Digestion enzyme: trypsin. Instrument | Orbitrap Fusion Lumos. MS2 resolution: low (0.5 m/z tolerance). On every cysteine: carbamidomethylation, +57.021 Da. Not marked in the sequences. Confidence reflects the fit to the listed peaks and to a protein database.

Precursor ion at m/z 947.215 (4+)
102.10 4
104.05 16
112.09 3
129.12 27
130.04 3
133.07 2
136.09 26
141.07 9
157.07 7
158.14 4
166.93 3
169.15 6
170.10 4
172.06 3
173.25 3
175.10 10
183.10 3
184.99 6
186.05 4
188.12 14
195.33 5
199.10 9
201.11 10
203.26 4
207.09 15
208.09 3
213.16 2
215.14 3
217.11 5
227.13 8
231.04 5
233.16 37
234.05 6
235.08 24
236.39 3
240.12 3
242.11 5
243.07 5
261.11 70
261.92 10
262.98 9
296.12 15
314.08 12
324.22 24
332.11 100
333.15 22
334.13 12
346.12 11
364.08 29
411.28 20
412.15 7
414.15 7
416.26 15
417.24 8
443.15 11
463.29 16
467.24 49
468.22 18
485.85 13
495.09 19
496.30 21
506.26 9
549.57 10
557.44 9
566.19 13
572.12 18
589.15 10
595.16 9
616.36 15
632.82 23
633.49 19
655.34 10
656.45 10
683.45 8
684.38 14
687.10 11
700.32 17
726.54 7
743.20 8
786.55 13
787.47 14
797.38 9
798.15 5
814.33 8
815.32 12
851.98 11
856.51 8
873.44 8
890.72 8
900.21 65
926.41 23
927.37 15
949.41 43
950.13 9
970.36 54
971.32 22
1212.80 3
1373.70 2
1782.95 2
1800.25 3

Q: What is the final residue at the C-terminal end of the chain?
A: Arginine [R].

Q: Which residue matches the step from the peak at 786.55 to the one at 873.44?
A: The spacing comes out at 86.89. That corresponds to serine (S), residue mass 87.03.

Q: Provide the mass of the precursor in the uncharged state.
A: 3784.831 Da, where the mass equals 4 times (m/z − 1.00728).

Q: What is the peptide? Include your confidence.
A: MEAYVPSEEEKNGEILAPPESLCGGKPSGIAELQR (confident)

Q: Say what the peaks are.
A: y1 = 175.10; y3 = 416.26; y5 = 616.36; y7 = 786.55; y8 = 873.44; y9 = 970.36; y9(2+) = 485.85; y12 = 1212.80; y13(2+) = 687.10; y17(2+) = 900.21; y18(3+) = 632.82; y19(3+) = 656.45; b2 = 261.11; b3 = 332.11; b4 = 495.09; b14(2+) = 797.38; y1-H2O = 157.07; y8-NH3 = 856.51; b2-H2O = 243.07; b3-H2O = 314.08; a2 = 233.16; a4 = 467.24; a5 = 566.19; immonium M = 104.05; immonium Y = 136.09; y9 M+1 = 971.32

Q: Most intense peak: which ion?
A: The peak at m/z 332.11 is the ion b3, which here means the first 3 residues (MEA), charge 1+.

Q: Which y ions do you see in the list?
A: y1, y3, y5, y7, y8, y9, y12, y13, y17, y18 and y19.

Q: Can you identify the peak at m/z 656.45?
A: m/z 656.45 = y19(3+); the last 19 residues (APPESLCGGKPSGIAELQR), charge 3+.